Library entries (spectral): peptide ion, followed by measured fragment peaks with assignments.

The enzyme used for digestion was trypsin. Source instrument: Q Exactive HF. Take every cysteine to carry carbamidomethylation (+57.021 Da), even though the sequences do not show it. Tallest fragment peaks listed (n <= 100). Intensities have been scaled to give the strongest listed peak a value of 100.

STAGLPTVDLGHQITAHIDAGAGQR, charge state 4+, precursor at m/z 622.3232
129.102 4
143.081 8
143.118 2 int. GL-CO
161.092 8 a2
171.076 13 b2-H2O
171.112 5 int. GL
174.160 6
181.096 3 int. PT-H2O
187.144 4
189.086 9 b2
199.107 5 int. PT
208.993 2
210.025 3
226.020 14
227.004 12
230.113 2 int. TAG
242.113 8 b3-H2O
242.149 3 int. QI
257.149 2
280.165 3 int. PTV-H2O
281.124 2
298.175 2 int. PTV
299.134 5 b4-H2O
317.145 8 b4
328.186 1 int. VDL
384.223 2
385.206 1 int. VDLG
394.208 4 y8^2
402.234 8 a5
412.218 3 b5-H2O
413.201 8 int. PTVD
424.716 3
430.228 4 b5
462.734 5 y9^2
488.256 4 y5
515.017 3
515.268 6
526.287 2 int. PTVDL
548.775 2 y11^2
548.956 2 y16^3
549.284 3
559.293 12 y6
587.965 2
588.017 2
589.776 2
605.319 2 y12^2
606.028 6
618.071 4 p-NH3^4
620.320 5 y18^3
620.655 6 y18^3 iso1
635.829 7
648.335 2
654.003 3 y19^3
654.337 7
657.335 1
657.665 5
660.837 2 y13-NH3^2
661.338 2 y13-NH3^2 iso1
669.345 3 y13^2
669.849 3 y13^2 iso1
672.012 2
674.319 19 y7
680.348 3
680.684 5
686.353 53 y20^3
686.688 100 y20^3 iso1
692.371 4
720.363 2
724.049 2 y21^3
724.382 6
737.876 4 y14^2
738.379 6 y14^2 iso1
743.053 2 y22^3
743.390 3 y22^3 iso1
749.882 3
766.388 12 y15^2
766.737 2 y23^3
767.068 4 y23^3 iso1
787.403 11 y8
795.396 1
822.929 7 y16^2
823.431 8 y16^2 iso1
827.397 7
849.428 2
880.443 11 y17^2
880.943 14 y17^2 iso1
924.461 5 y9
929.976 7 y18^2
930.477 11 y18^2 iso1
961.508 1
980.499 5 y19^2
981.002 7 y19^2 iso1
985.991 2
995.499 4 y10
1020.521 2 y20-NH3^2
1029.026 9 y20^2
1096.546 5 y11
1133.593 3
1209.627 2 y12
1337.695 2 y13
Conf.: almost certain, 99%

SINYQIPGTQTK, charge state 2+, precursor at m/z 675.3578
120.081 1
128.107 2
129.066 1
129.102 42 y1-H2O
130.086 1 y1-NH3
136.076 5 imm Y
138.055 2
145.162 1
147.113 4 y1
154.463 1
157.134 1
171.149 2
173.128 25 a2
174.160 27
174.167 2
183.113 2 b2-H2O
200.139 1 int. IN-CO
201.123 13 b2
210.639 1
212.102 1
213.087 3
214.120 2
215.139 3
224.907 1
228.134 4 int. IN
235.959 1
238.286 1
242.149 2 int. QI
242.186 4
250.119 12 int. NY-CO
256.129 2 int. PGT
258.144 2
259.188 2
278.113 6 int. NY
292.129 4 int. YQ
315.166 21 b3
327.226 2
339.167 1
350.341 1
359.193 2 y3-NH3
376.219 2 y3
384.186 4 int. PGTQ
389.144 4
398.203 2
406.172 14 int. NYQ
440.676 2
450.234 2 a4
460.218 2 b4-H2O
467.227 2
478.229 5 b4
485.234 2 int. PGTQT
495.254 2
503.248 2
507.598 2
512.604 2
517.227 2
519.255 4 int. INYQ
534.287 3 y5
566.783 2 y10-NH3^2
571.248 3
589.261 3 b5-NH3
598.293 2
599.273 2
604.829 2
606.287 4 b5
606.656 2
613.333 4 y6-H2O
616.314 2
617.978 2
618.817 2
625.343 4
631.340 100 y6
635.337 3
635.841 4
639.313 2
643.358 2
649.352 3
652.763 4
656.343 7
657.315 5
657.359 6
719.367 2 b6
726.415 3 y7-H2O
726.696 2
739.331 2
744.424 24 y7
758.365 2
758.437 5
784.361 6
851.431 2
855.454 10 y8-NH3
872.485 11 y8
1035.546 11 y9
1042.583 3
1045.525 2
1149.588 11 y10
1265.743 2
Conf.: almost certain, 99%

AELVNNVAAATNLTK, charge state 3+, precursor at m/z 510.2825
120.081 2
129.102 17 y1-H2O
130.086 2 y1-NH3
136.076 4
143.081 5 int. AA
147.113 4 y1
155.081 6
169.097 3
171.149 2
173.092 25 a2
174.160 13
185.165 8 int. LV-CO
186.123 2 int. VN-CO
201.087 29 b2
212.066 4
213.159 5 int. LV
214.118 6 int. VN
216.098 3 int. TN
228.134 2 int. NL
229.093 9 int. NN
248.160 9 y2
253.081 3
266.113 3
283.140 3
287.135 4 int. ATN
300.129 2
311.134 5
314.170 22 b3
321.166 6
327.201 4 int. LVN
328.161 12 int. VNN
329.181 3 int. TNL
338.244 3
348.189 5
350.703 4 y7-H2O^2
352.259 7
356.702 3
358.171 2 int. AATN
361.244 7 y3
365.181 3
370.700 6
378.208 3
382.171 2
385.244 6 a4
400.218 3 int. ATNL
412.146 3
413.239 11 b4
421.227 4
424.218 5
427.229 3 int. VNNV
428.212 4
429.172 3
429.209 3
438.264 3
441.245 8 int. LVNN
442.230 4
453.244 2
454.229 3
458.259 2 y4-NH3
471.255 7
475.287 9 y4
476.227 3
491.322 3
491.358 8
493.253 8
493.339 4
493.374 3
495.292 3
512.319 3
523.287 2
524.283 2
525.230 4
525.266 2
526.297 3
527.281 15 b5
540.315 5
542.255 4
542.287 4
572.303 2
576.334 20 y5
596.302 7
606.288 2
607.271 6
613.328 3 a6
623.313 5 b6-H2O
624.297 24 b6-NH3
629.359 3 y6-H2O
641.324 41 b6
647.371 36 y6
700.398 5 y7-H2O
701.390 2
718.408 63 y7
723.367 5 b7-NH3
740.392 7 b7
771.434 7 y8-H2O
773.402 4
774.410 5
789.445 100 y8
888.515 3 y9
1116.601 3 y11
Conf.: almost certain, 99%

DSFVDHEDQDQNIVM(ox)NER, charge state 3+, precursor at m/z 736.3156
120.081 25 imm F
129.102 7
133.061 3
174.160 5
175.071 11 a2
175.119 7 y1
200.139 5
203.066 8 b2
207.112 2
219.149 2
225.098 2
226.082 3
227.066 2
243.108 4 int. QN
244.093 7 int. DQ
304.129 2
304.161 4 y2
332.124 17 b3-H2O
332.657 8 y5^2
341.109 4
350.134 10 b3
358.135 4 int. DQN
382.135 3 int. DHE
389.199 3 y6^2
401.177 2 y3-NH3
418.204 14 y3
449.202 5 b4
493.696 3
497.163 3 int. DHED
501.241 18 y8-H2O^2
537.211 2 b9^2
565.239 45 y4
585.720 3 b10-H2O^2
594.725 10 b10^2
600.309 47 y5-CH4SO
603.238 5
625.221 5
641.238 2
647.283 2 y5-NH3
649.751 3 b11-H2O^2
650.243 3 b11-NH3^2
658.262 3
658.756 7 b11^2
664.307 100 y5
674.291 6
682.863 2
689.739 2
691.869 5
693.267 2
696.364 4
698.253 3
698.752 4
700.871 3
701.287 4 b6
706.770 3 b12-H2O^2
707.264 10 b12-NH3^2
709.309 2
713.393 11 y6-CH4SO
715.775 13 b12^2
740.246 7
743.298 3
749.807 2
763.808 3 b13-NH3^2
772.317 12 b13^2
777.391 24 y6
787.375 2
814.426 3
822.354 2 y13^2
827.435 13 y7-CH4SO
830.330 7 b7
839.314 5
856.342 2
862.847 2
868.304 4
871.357 6 y14-NH3^2
874.409 3 y7-NH3
879.875 2 y14^2
891.433 25 y7
920.894 3 y15-NH3^2
929.410 3 y15^2
929.905 4 y15^2 iso1
938.465 2
945.356 11 b8
965.325 2
982.352 3
986.370 3
1002.464 5 y8-NH3
1002.934 4 y16^2
1019.493 3 y8
1055.404 2 b9-H2O
1073.415 16 b9
1081.412 2
1114.442 2
1170.427 3 b10-H2O
1171.412 3 b10-NH3
1188.442 18 b10
1316.502 12 b11
1413.521 6 b12-NH3
1430.543 13 b12
1543.626 2 b13
Conf.: almost certain, 99%